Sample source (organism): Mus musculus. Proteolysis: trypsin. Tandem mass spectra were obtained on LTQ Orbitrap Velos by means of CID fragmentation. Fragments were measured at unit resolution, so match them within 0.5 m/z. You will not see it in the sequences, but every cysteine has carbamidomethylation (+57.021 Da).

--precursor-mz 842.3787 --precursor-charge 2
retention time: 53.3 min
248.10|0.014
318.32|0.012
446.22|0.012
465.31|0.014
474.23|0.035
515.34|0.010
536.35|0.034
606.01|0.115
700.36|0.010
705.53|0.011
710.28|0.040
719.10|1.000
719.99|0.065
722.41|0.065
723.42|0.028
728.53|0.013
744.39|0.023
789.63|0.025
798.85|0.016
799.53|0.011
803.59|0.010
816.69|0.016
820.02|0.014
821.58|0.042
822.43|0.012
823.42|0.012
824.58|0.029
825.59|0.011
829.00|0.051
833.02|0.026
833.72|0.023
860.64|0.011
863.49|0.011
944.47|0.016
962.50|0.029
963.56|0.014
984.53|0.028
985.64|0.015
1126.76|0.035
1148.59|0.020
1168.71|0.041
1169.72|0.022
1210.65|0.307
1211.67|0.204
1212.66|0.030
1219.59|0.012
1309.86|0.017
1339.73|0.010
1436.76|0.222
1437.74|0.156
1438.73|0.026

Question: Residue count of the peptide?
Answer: The peptide is 14 residues long.

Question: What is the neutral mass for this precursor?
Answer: With 1.00728 as the proton mass, (m/z − 1.00728) × 2 = 1682.743 Da.

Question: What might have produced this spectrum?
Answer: SCPEPEYVWAFNGK (99%)

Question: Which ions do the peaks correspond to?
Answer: y4 (465.31), b4 (474.23), y5 (536.35), y10^2+ (606.01), b6 (700.36), y12^2+ (719.10), y6 (722.41), y6 isotope (723.42), y7 (821.58), y7 isotope (822.43), b8-18 (944.47), b8 (962.50), b8 isotope (963.56), y8 (984.53), y8 isotope (985.64), y10 (1210.65), y10 isotope (1211.67), b10 (1219.59), y12 (1436.76), y12 isotope (1437.74)